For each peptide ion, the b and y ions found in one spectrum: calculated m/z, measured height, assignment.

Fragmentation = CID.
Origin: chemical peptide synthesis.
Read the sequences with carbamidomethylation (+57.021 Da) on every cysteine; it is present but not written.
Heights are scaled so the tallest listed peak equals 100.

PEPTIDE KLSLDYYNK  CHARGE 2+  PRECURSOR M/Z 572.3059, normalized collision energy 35
242.186:7 "b2"
261.156:8 "y2"
294.145:5 "y4 2+"
329.218:2 "b3"
424.219:9 "y3"
442.302:7 "b4"
451.716:5 "y7 2+"
499.253:2 "b8 2+"
508.258:1 "y8 2+"
557.329:35 "b5"
587.282:44 "y4"
702.309:20 "y5"
720.393:12 "b6"
815.393:11 "y6"
883.456:20 "b7"
902.425:100 "y7"
997.499:18 "b8"
1015.509:75 "y8"

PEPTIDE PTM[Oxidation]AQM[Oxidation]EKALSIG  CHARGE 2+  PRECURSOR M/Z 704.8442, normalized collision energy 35
276.155:4 "y3"
346.143:4 "b3"
389.239:2 "y4"
417.180:7 "b4"
432.728:1 "y8 2+"
460.277:2 "y5"
475.210:3 "b8 2+"
496.758:3 "y9 2+"
510.728:16 "b9 2+"
532.276:100 "y10 2+"
545.239:30 "b5"
567.270:27 "b10 2+"
588.372:12 "y6"
605.794:8 "y11 2+"
610.786:34 "b11 2+"
656.318:6 "y12 2+"
667.328:55 "b12 2+"
692.274:8 "b6"
717.414:4 "y7"
821.317:16 "b7"
864.450:7 "y8"
949.412:10 "b8"
992.508:3 "y9"
1020.449:7 "b9"
1063.545:5 "y10"
1133.533:22 "b10"
1210.581:3 "y11"
1220.565:5 "b11"

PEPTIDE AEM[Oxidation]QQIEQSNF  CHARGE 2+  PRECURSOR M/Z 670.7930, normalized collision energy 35
280.129:3 "y2"
348.122:3 "b3"
367.161:9 "y3"
476.181:5 "b4"
495.220:17 "y4"
604.240:27 "b5"
624.262:70 "y5"
717.324:100 "b6"
737.346:22 "y6"
846.366:25 "b7"
865.405:4 "y7"
974.425:18 "b8"
993.464:3 "y8"
1061.457:6 "b9"
1175.500:2 "b10"

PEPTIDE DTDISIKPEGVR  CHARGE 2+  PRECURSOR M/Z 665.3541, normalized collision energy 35
217.082:3 "b2"
274.187:5 "y2"
331.209:10 "y3"
332.109:19 "b3"
343.203:9 "y6 2+"
399.745:3 "y7 2+"
435.732:4 "b8 2+"
443.261:18 "y8 2+"
445.193:6 "b4"
460.251:3 "y4"
499.803:36 "y9 2+"
500.253:13 "b9 2+"
532.225:13 "b5"
557.304:100 "y5"
578.298:94 "b11 2+"
607.841:51 "y11 2+"
645.309:6 "b6"
685.399:57 "y6"
798.483:19 "y7"
870.457:3 "b8"
885.515:69 "y8"
998.599:5 "y9"
999.499:8 "b9"
1056.521:4 "b10"
1113.626:3 "y10"
1155.589:5 "b11"

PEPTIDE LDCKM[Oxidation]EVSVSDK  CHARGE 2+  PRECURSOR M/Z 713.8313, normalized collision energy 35
262.140:3 "y2"
349.172:11 "y3"
389.149:7 "b3"
448.240:5 "y4"
455.713:2 "y8 2+"
517.244:5 "b4"
519.760:1 "y9 2+"
535.272:20 "y5"
539.749:2 "b9 2+"
583.265:4 "b10 2+"
599.776:100 "y10 2+"
634.341:11 "y6"
640.779:5 "b11 2+"
657.289:11 "y11 2+"
664.279:12 "b5"
763.383:9 "y7"
793.322:7 "b6"
892.390:16 "b7"
910.419:19 "y8"
979.422:6 "b8"
1038.514:7 "y9"
1078.491:10 "b9"
1165.523:3 "b10"
1198.544:2 "y10"
1280.550:9 "b11"

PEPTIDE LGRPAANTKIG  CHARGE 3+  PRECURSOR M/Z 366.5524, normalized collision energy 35
171.113:1 "b2"
189.123:3 "y2"
248.156:6 "b5 2+"
266.658:8 "y5 2+"
283.674:41 "b6 2+"
302.177:2 "y6 2+"
317.218:5 "y3"
327.214:4 "b3"
337.695:2 "y7 2+"
340.696:14 "b7 2+"
386.222:2 "y8 2+"
391.219:3 "b8 2+"
418.266:12 "y4"
455.267:10 "b9 2+"
464.272:12 "y9 2+"
492.783:100 "y10 2+"
495.304:8 "b5"
511.809:4 "b10 2+"
532.309:19 "y5"
566.341:11 "b6"
603.346:2 "y6"
680.384:1 "b7"

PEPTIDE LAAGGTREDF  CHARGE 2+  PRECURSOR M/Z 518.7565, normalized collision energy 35
166.086:5 "y1"
185.128:28 "b2"
256.166:12 "b3"
281.113:5 "y2"
313.187:5 "b4"
362.667:1 "y6 2+"
370.208:3 "b5"
410.156:2 "y3"
426.696:42 "y8 2+"
436.217:20 "b9 2+"
462.215:5 "y9 2+"
471.256:1 "b6"
566.257:7 "y4"
627.357:5 "b7"
667.305:9 "y5"
724.326:21 "y6"
756.400:8 "b8"
781.348:50 "y7"
852.385:100 "y8"
871.427:11 "b9"
923.422:11 "y9"

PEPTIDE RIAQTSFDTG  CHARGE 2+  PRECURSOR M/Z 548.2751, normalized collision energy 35
177.087:2 "y2"
292.114:2 "y3"
341.230:2 "b3"
439.182:3 "y4"
460.235:5 "b8 2+"
469.288:8 "b4"
510.759:100 "b9 2+"
526.214:8 "y5"
570.336:5 "b5"
627.262:5 "y6"
657.368:7 "b6"
755.321:2 "y7"
804.436:11 "b7"
919.463:15 "b8"

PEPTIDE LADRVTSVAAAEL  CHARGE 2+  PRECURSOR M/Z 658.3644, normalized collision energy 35
261.145:6 "y2"
332.182:7 "y3"
403.219:6 "y4"
456.257:7 "b4"
457.259:4 "b9 2+"
474.256:19 "y5"
492.777:20 "b10 2+"
508.790:2 "y10 2+"
528.296:34 "b11 2+"
555.325:6 "b5"
566.304:3 "y11 2+"
573.324:5 "y6"
592.817:100 "b12 2+"
601.822:16 "y12 2+"
743.405:6 "b7"
761.404:3 "y8"
842.473:49 "b8"
860.472:4 "y9"
913.510:28 "b9"
984.547:34 "b10"
1055.584:40 "b11"
1184.627:3 "b12"

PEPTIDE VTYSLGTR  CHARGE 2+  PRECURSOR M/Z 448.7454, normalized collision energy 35
175.119:2 "y1"
201.123:27 "b2"
276.167:3 "y2"
333.188:37 "y3"
348.687:13 "y6 2+"
364.187:1 "b3"
399.211:3 "y7 2+"
533.304:18 "y5"
564.303:11 "b5"
621.324:2 "b6"
696.367:100 "y6"
797.415:7 "y7"

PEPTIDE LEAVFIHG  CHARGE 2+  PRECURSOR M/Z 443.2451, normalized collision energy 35
213.098:3 "y2"
243.134:52 "b2"
314.171:13 "b3"
326.182:3 "y3"
386.703:8 "y7 2+"
405.729:22 "b7 2+"
413.239:14 "b4"
473.251:22 "y4"
560.308:1 "b5"
572.319:14 "y5"
643.356:100 "y6"
673.392:2 "b6"
772.399:6 "y7"